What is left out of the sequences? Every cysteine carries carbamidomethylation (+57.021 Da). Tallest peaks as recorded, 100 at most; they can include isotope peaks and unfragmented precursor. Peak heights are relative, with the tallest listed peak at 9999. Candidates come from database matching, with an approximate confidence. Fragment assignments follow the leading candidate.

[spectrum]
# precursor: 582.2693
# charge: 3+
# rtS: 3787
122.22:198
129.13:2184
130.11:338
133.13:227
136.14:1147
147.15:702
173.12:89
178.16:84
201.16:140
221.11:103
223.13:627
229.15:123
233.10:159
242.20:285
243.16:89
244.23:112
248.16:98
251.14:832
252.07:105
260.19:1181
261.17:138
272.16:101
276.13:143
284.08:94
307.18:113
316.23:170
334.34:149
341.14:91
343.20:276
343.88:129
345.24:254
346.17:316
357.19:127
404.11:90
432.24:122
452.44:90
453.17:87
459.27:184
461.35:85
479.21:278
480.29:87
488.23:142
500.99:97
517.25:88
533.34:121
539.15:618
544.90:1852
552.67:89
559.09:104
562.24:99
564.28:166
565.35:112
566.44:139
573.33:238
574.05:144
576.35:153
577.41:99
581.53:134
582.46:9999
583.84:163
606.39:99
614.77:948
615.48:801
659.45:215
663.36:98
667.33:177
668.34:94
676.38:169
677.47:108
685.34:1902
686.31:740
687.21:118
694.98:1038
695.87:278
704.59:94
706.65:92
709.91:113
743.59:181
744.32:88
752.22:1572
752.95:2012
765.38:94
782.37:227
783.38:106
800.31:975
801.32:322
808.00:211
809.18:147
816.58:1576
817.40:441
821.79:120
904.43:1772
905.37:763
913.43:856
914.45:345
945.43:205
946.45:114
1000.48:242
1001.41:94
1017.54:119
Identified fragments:
y1 +K 147.15
y2 +C 307.18
y5 +RGF 667.33
y6 +D 782.37
y7 +Y 945.43
y8(2+) +W 566.44
y9(2+) +P 614.77
y10(2+) +C 694.98
y11(2+) +D 752.22
y12(2+) +K 816.58
y12(3+) 544.90
b2 +IK 242.20
b3 +D 357.19
b4 +C 517.25
y1-18 129.13
b6 or b12(2+) 800.31
Imm-Y 136.14
y5 13C 668.34
y6 13C 783.38
y7 13C 946.45
Candidate: IKDCPWYDRGFCK [near certain]
Mods: only the fixed ones
Formula: C78H113N21O21S2
Monoisotopic mass: 1743.7861 Da
Precursor mass error: -0.0 ppm
Bonds covered: 10 of 12
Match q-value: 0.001
Residues whose order the peaks leave open: R9-F11

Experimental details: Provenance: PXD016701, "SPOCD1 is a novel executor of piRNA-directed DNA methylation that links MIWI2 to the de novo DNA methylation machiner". Species sampled: Mus musculus. The study asks how the piRNA-guided protein MIWI2 directs de novo DNA methylation of young transposable elements in male foetal germ cells. Anti-HA affinity purifications from foetal testes of mice carrying HA-tagged SPOCD1 were compared with the same purification from wild-type testes to find SPOCD1-associated proteins, with lysates treated with benzonase. Conditions of this sample: material: foetal testis; time: embryonic day 16.5; genotype: wild type; treatment: benzonase; extract: anti-HA immunoprecipitation. The protease used was trypsin. The fragmentation method was HCD, and the measurements were made on Orbitrap Fusion Lumos. The fragment scans are low resolution (about ±0.5 m/z).